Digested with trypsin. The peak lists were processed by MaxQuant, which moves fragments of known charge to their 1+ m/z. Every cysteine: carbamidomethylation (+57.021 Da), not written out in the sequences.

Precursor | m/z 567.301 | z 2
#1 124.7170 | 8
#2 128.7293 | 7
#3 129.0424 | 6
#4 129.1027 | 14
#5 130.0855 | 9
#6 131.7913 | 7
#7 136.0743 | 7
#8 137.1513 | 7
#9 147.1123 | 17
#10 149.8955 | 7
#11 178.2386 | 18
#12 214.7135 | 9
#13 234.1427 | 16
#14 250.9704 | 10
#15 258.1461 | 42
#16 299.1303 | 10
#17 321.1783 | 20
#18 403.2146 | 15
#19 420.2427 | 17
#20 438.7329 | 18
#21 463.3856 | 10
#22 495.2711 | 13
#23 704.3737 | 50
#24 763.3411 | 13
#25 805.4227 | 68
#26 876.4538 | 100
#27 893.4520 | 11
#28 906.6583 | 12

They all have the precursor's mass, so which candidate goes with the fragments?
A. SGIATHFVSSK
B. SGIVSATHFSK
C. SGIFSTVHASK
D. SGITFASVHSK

Result: A, SGIATHFVSSK. The number of matched b and y ions is 11 for A, 6 for B, 6 for C and 6 for D.

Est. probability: 99%
Assigned peaks:
* 876.4538 = y8
* 805.4227 = y7
* 704.3737 = y6
* 258.1461 = b3
* 321.1783 = y3
* 438.7329 = y8²⁺
* 420.2427 = y4
* 147.1123 = y1
* 234.1427 = y2
* 403.2146 = y7²⁺
* 129.1027 = y1-H2O
* 495.2711 = y9²⁺
* 130.0855 = y1-NH3